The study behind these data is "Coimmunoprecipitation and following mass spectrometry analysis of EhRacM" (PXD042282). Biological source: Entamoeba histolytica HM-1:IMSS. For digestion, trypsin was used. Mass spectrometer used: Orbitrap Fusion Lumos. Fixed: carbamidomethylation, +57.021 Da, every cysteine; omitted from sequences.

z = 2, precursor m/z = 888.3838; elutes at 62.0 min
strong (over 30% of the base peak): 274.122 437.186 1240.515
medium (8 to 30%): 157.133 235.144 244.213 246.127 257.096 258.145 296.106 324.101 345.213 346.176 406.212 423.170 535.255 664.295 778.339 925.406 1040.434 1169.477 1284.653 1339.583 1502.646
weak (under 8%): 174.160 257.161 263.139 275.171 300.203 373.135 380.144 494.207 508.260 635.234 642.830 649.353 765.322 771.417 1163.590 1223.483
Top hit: LCYVAEDFNEEMQK (confidence 99%)
PTMs: only the fixed ones | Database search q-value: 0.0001 | Precursor neutral mass: 1774.753 Da
Labelled peaks:
| m/z | ion |
|---|---|
| 235.144 | int. YV-CO |
| 246.127 | a2 |
| 257.161 | y2-H2O |
| 258.145 | y2-NH3 |
| 263.139 | int. YV |
| 274.122 | b2 |
| 275.171 | y2 |
| 296.106 | int. CY-CO |
| 324.101 | int. CY |
| 373.135 | int. NEE |
| 406.212 | y3 |
| 423.170 | int. CYV |
| 437.186 | b3 |
| 494.207 | int. CYVA |
| 535.255 | y4 |
| 664.295 | y5 |
| 778.339 | y6 |
| 925.406 | y7 |
| 1040.434 | y8 |
| 1169.477 | y9 |
| 1240.515 | y10 |
| 1339.583 | y11 |
| 1502.646 | y12 |